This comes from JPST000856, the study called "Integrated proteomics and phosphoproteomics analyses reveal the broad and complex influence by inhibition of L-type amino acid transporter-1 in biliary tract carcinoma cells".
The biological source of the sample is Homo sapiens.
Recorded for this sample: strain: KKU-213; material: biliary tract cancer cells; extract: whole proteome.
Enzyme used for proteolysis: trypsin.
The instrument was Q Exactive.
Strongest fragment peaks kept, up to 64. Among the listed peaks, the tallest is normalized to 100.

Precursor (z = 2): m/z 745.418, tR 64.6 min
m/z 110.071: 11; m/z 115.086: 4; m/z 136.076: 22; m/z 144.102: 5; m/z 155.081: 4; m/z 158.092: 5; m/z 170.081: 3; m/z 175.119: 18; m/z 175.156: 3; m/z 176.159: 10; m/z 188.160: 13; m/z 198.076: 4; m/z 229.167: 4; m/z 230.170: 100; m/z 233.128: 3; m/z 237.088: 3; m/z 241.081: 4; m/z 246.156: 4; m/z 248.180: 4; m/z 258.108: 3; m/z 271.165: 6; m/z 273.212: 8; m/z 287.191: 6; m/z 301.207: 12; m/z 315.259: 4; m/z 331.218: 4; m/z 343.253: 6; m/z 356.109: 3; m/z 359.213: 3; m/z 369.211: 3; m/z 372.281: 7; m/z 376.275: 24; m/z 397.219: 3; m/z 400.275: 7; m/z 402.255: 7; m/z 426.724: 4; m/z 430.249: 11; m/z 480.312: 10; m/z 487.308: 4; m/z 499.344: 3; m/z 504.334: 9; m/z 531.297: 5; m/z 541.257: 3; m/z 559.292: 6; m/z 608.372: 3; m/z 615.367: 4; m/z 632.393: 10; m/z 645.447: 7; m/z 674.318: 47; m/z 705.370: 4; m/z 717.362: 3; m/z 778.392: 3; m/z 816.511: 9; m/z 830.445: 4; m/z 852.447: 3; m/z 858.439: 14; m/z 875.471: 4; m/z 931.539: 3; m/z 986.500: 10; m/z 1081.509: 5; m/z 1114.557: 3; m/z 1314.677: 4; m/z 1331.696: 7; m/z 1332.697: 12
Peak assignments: y1 +K(+229.16) at 376.275, y2 +Q at 504.334, y3 +Q at 632.393, y5 +AL at 816.511, y6 +N(+0.98) at 931.539, b1 +(+229.16)-A at 301.207, b2 +E at 430.249, b3 +E at 559.292, b4 +N(+0.98) at 674.318, b6 +AL at 858.439, b7 +Q at 986.500, b8 +Q at 1114.557, y2-NH3 at 487.308, y3-NH3 at 615.367, a1 at 273.212, a2 at 402.255, a3 at 531.297, a6 at 830.445, whole tag at 230.170
Top hit: (+229.16)-AEEN(+0.98)ALQQK(+229.16)
Confidence in the match: 99%
Chemical formula: C58[13C]8H110N14[15N]2O22 | Monoisotopic mass: 1488.8190 Da | Matched intensity: 54% | Bonds covered: 7 of 8 | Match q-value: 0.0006 | Measured neutral mass: 1488.821 Da